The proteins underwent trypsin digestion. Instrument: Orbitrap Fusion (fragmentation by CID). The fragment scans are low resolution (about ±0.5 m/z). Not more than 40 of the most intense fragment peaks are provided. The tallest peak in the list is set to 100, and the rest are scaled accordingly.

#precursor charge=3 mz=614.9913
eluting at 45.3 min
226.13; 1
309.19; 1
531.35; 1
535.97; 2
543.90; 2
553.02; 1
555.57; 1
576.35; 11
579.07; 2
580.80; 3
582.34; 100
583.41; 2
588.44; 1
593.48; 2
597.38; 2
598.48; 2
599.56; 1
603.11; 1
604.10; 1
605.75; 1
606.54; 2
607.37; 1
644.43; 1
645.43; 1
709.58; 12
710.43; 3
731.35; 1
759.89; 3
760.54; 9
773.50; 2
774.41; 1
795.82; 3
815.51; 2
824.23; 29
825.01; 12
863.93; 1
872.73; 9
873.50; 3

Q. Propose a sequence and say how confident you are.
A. VPGATPERFDEIANQAK
Conf.: 99%

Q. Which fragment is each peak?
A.
b10 2+	535.97
y16-H2O 3+ or y16-NH3 3+	576.35
y16 3+	582.34
y12 2+	709.58
y13 2+	759.89
y14 2+	795.82
y15 2+	824.23
y16 2+	872.73

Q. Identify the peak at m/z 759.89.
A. At m/z 759.89: y13 2+, corresponding to the last 13 residues (TPERFDEIANQAK), charge 2+.

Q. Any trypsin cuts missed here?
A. 1 skipped, after R8.

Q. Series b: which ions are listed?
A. b10.